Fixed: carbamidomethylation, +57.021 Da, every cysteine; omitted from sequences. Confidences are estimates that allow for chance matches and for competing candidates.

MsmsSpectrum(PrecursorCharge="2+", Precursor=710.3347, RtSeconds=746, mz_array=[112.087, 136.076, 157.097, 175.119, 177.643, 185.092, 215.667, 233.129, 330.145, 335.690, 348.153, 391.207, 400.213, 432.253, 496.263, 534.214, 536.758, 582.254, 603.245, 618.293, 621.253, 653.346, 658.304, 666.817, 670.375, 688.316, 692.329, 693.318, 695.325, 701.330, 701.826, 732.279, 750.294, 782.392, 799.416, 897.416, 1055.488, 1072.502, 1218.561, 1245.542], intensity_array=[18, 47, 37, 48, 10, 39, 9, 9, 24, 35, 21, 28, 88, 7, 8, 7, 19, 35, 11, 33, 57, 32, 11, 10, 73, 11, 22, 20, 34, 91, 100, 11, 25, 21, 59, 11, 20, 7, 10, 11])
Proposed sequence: SPYGTDEPGGQRR
Conf.: very high, 99%
Alternative assignments: nothing close
Modified residues: none
Molecular formula: C58H90N20O22
Theoretical neutral mass: 1418.6539 Da
Explained intensity: 86%
Bonds covered: 6 of 12
Neutral mass: 1418.655 Da
Peak assignments:
ion	m/z
imm. R-NH3	112.09
imm. Y	136.08
a2	157.10
y1	175.12
b2	185.09
b3-H2O	330.15
y6^2	335.69
b3	348.15
y7-H2O^2	391.21
y7^2	400.21
int(PGGQR)	496.26
y10^2	536.76
b6-H2O	603.25
y11^2	618.29
b6	621.25
y6-NH3	653.35
y12-NH3^2	658.30
y12^2	666.82
y6	670.38
parent-H2O^2	701.33
parent-NH3^2	701.83
b7-H2O	732.28
b7	750.29
y7-NH3	782.39
y7	799.42
y8-NH3	897.42
y10-NH3	1055.49
y10	1072.50
y11-NH3	1218.56
b12	1245.54

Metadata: Sample source (organism): Frankia alni ACN14a. Sample conditions: strain: ACN14a. Peptides were produced with trypsin as the protease. Instrument = Q Exactive.